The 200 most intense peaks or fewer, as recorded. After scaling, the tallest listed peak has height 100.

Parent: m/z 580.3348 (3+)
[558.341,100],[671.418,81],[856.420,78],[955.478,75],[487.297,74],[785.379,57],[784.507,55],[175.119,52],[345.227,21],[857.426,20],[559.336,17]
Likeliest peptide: VRDGELDAVILAAAGLR 99%
Mods: none; Calculated mass: 1737.9737 Da; Error: +5.1 ppm; Explained intensity: 97%; Backbone bonds with an ion: 8 of 16; Order not fixed by the main ion series: V1-D7, G15-L16
Annotation: y1 175.119; y3 345.227; y5 487.297; y6 558.341; y7 671.418; y8 784.507; b7 785.379; b8 856.420; b8 M+1 857.426; b9 955.478

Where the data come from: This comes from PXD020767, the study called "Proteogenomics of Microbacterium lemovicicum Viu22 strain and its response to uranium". Sample from Microbacterium sp. LEw-1055. Conditions of this sample: strain: Viu22. Peptides were generated by digestion with trypsin. Recorded on Q Exactive HF.